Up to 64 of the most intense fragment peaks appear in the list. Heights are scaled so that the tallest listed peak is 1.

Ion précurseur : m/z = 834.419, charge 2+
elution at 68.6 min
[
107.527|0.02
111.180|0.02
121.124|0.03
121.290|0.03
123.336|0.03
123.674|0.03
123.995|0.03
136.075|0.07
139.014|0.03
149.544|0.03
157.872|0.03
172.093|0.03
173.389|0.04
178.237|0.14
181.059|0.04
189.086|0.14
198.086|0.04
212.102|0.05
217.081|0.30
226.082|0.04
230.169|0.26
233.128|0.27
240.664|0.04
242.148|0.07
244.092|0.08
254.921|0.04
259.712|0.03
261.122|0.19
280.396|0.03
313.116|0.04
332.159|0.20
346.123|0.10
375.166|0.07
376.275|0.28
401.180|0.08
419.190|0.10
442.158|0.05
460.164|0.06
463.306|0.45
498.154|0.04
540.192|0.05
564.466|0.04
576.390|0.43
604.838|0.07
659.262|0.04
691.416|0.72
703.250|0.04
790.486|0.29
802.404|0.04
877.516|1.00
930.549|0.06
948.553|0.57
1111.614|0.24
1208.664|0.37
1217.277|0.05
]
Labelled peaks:
mz,ion
376.275,y1
463.306,y2
576.390,y3
691.416,y4
790.486,y5
877.516,y6
948.553,y7
1111.614,y8
1208.664,y9
604.838,y9^2
217.081,b2
346.123,b3
460.164,b4
930.549,y7-18
442.158,b4-18
540.192,b5-17
703.250,b6-17
189.086,a2
212.102,internal NP
226.082,internal EN-18
233.128,internal PY-28
244.092,internal EN
261.122,internal PY
332.159,internal PYA
375.166,internal NPY
419.190,internal PYAS
136.075,immonium Y
230.169,tag ion
Best hit: SEENPYASVDLSK(tmt) (99%)
Modified residues: a TMT 6/10/11-plex tag on K13
Elemental formula: C69[13C]4H115N16[15N]O27
Share of listed intensity explained: 85%
Backbone bonds with an ion: 11 of 12
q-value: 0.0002
Species: Felis catus

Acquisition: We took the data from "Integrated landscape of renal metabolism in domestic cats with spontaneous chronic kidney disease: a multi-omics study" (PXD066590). The sample comes from Felis catus. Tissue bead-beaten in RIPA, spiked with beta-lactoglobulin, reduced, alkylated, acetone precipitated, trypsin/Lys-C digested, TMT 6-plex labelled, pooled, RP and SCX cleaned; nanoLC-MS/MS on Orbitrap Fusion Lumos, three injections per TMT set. The proteins were cleaved with trypsin. The experiment used Orbitrap Fusion Lumos as its mass spectrometer.